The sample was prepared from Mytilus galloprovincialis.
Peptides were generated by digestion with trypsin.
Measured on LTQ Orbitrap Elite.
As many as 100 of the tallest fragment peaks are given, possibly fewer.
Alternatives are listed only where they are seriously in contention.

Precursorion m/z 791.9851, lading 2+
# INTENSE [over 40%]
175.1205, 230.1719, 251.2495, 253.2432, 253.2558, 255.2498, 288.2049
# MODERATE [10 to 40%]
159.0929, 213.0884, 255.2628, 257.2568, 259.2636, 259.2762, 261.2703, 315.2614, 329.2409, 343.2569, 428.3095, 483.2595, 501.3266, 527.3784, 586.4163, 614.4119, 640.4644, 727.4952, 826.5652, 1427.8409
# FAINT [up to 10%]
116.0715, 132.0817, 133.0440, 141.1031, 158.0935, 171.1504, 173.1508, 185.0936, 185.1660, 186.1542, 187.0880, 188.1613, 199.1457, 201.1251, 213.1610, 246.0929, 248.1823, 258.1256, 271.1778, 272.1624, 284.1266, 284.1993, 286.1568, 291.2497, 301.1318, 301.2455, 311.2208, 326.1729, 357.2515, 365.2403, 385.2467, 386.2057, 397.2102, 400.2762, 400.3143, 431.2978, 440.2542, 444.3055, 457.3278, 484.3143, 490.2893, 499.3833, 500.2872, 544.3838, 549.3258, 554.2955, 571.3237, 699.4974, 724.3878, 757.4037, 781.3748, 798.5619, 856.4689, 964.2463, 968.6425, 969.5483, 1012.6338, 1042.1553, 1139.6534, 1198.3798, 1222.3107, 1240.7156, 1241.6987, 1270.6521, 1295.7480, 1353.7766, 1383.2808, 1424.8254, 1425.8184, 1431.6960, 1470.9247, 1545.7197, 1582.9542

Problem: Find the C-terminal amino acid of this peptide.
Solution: Arginine, symbol R.

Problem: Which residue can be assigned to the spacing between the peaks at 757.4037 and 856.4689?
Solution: For a gap of 99.0652, the match is valine (V), with residue mass 99.0684.

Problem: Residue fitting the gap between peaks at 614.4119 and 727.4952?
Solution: The interval measures 113.0833 and matches leucine or isoleucine (L/I), residue mass 113.0841.

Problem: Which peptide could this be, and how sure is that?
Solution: (tmt)-ITGILVWAPDIR [0.99]

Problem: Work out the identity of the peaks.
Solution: y1 at 175.1205; y2 at 288.2049; y4 at 500.2872; y5 at 571.3237; y6 at 757.4037; y7 at 856.4689; y8 at 969.5483; y10 at 1139.6534; y11 at 1240.7156; b1 at 343.2569; b2 at 444.3055; b3 at 501.3266; b4 at 614.4119; b5 at 727.4952; b6 at 826.5652; y1-NH3 at 158.0935; y2-NH3 at 271.1778; y3-NH3 at 386.2057; y4-NH3 at 483.2595; y5-NH3 at 554.2955; a1 at 315.2614; a4 at 586.4163; a5 at 699.4974; precursor at 1582.9542; internal TGI at 272.1624; internal APD at 284.1266; internal GIL at 284.1993; internal PDI at 326.1729; internal TGIL at 385.2467; internal APDI at 397.2102; imm(W) at 159.0929; cleaved tag at 230.1719

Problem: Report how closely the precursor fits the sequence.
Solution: The error is +7.0 ppm relative to the theoretical m/z of 791.9796.

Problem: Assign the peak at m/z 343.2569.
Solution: The ion at m/z 343.2569 is b1, corresponding to the first residue (I), charge 1+.

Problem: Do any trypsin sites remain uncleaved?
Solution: None present.

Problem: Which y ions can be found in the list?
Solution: y1, y2, y4, y5, y6, y7, y8, y10 and y11.